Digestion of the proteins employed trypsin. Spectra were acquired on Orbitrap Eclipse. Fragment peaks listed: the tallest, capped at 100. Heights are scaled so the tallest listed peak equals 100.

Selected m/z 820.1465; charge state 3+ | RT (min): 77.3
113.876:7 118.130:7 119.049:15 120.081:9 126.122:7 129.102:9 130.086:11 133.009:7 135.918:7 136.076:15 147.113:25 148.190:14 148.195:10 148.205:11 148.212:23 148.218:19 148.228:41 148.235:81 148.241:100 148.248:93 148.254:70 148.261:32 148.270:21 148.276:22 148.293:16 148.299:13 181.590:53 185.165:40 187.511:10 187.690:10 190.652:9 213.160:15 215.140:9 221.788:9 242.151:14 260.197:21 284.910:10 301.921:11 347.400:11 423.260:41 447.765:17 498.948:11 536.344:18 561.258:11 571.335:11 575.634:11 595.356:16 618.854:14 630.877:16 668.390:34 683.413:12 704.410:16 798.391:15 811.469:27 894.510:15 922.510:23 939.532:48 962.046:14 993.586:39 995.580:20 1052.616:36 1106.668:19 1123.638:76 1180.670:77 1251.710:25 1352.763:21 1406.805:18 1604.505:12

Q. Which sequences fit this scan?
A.
- LVSGVRPQGVLTAGALQQFIYLK	almost certain, 99%

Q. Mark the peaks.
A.
120.081  F immonium
129.102  y1-H2O
130.086  y1-NH3
136.076  Y immonium
147.113  y1
185.165  a2
213.160  b2
215.140  internal-LT
242.151  internal-LQ
260.197  y2
423.260  y3
447.765  b9^2+
536.344  y4
595.356  b6-NH3
630.877  b13-H2O^2+
668.390  b14^2+
683.413  y5
811.469  y6
894.510  b9
922.510  y7-NH3
939.532  y7
962.046  b19^2+
993.586  b10
1052.616  y8
1106.668  b11
1123.638  y9
1180.670  y10
1251.710  y11
1352.763  y12
1406.805  b15

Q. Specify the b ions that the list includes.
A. b2, b9, b10, b11, b14, b15 and b19.